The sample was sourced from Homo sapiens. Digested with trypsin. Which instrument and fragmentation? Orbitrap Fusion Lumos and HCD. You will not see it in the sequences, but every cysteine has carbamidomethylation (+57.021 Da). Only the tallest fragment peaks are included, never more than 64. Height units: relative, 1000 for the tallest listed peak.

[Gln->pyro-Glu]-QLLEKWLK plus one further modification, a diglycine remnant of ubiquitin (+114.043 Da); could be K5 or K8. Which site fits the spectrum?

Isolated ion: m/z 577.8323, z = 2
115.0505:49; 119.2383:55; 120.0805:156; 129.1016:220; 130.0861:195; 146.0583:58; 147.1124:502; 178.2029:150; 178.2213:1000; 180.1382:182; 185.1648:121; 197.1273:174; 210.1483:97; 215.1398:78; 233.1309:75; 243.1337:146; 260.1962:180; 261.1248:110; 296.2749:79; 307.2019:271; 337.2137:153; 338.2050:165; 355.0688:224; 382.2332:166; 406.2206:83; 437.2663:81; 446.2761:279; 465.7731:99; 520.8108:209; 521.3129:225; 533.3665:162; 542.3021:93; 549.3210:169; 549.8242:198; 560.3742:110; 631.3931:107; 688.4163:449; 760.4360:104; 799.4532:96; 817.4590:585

K5 carries the modification: [Gln->pyro-Glu]-QLLEK[GG]WLK. The ions y1 at 147.1124, y2 at 260.1962 and y3 at 446.2761 fit K5 and not K8.

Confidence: near certain, 99%
Peak assignments:
ion	m/z
y1	147.1124
y2	260.1962
y3	446.2761
y4	688.4163
y5	817.4590
y6(2+)	465.7731
b3	338.2050
y1-18	129.1016
y1-17	130.0861
y5-18	799.4532
a2	197.1273